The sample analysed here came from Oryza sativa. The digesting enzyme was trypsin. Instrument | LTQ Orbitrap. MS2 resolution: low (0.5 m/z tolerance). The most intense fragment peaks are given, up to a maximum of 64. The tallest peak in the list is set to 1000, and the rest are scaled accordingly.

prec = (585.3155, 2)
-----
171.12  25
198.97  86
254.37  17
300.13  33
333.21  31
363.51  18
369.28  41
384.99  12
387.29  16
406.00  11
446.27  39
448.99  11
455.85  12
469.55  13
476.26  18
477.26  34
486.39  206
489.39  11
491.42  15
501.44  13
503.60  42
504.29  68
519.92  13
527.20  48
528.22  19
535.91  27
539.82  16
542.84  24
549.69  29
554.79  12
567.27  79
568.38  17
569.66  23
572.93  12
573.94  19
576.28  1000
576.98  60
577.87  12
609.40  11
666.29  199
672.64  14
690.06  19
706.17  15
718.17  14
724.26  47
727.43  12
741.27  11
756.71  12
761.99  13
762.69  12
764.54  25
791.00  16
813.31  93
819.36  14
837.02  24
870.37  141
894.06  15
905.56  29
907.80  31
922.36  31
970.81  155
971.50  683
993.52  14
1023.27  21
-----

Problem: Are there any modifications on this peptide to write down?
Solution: No, there is none to report.

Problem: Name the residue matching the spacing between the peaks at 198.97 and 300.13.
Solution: Here the gap is 101.16, a match for threonine (T) with its residue mass of 101.05.

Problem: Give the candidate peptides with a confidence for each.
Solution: VVTGFGYLGEK
Confidence: near certain

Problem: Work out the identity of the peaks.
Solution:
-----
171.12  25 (a2)
198.97  86 (b2)
254.37  17 (?)
300.13  33 (b3)
333.21  31 (y3)
363.51  18 (?)
369.28  41 (?)
384.99  12 (?)
387.29  16 (?)
406.00  11 (?)
446.27  39 (y4)
448.99  11 (?)
455.85  12 (?)
469.55  13 (?)
476.26  18 (?)
477.26  34 (?)
486.39  206 (y9++ or b5-H2O)
489.39  11 (?)
491.42  15 (?)
501.44  13 (?)
503.60  42 (?)
504.29  68 (b5)
519.92  13 (?)
527.20  48 (?)
528.22  19 (?)
535.91  27 (y10++)
539.82  16 (?)
542.84  24 (?)
549.69  29 (?)
554.79  12 (?)
567.27  79 (?)
568.38  17 (?)
569.66  23 (?)
572.93  12 (?)
573.94  19 (?)
576.28  1000 (parent-H2O++)
576.98  60 (?)
577.87  12 (?)
609.40  11 (?)
666.29  199 (y6)
672.64  14 (?)
690.06  19 (?)
706.17  15 (?)
718.17  14 (?)
724.26  47 (b7)
727.43  12 (?)
741.27  11 (?)
756.71  12 (?)
761.99  13 (?)
762.69  12 (?)
764.54  25 (?)
791.00  16 (?)
813.31  93 (y7)
819.36  14 (?)
837.02  24 (?)
870.37  141 (y8)
894.06  15 (?)
905.56  29 (?)
907.80  31 (?)
922.36  31 (?)
970.81  155 (?)
971.50  683 (y9)
993.52  14 (?)
1023.27  21 (b10)
-----

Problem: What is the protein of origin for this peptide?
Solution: ATP phosphoribosyltransferase, chloroplastic (Os03g0134300, Q10S55), residues 200 to 210 (other genes whose proteins hold it: 1).

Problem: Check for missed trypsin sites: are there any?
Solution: None present.

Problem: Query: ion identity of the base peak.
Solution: The peak at m/z 576.28 is parent-H2O++: the whole peptide after loss of water.

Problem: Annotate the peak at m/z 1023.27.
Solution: The ion b10 accounts for m/z 1023.27: the first 10 residues (VVTGFGYLGE), charge 1+.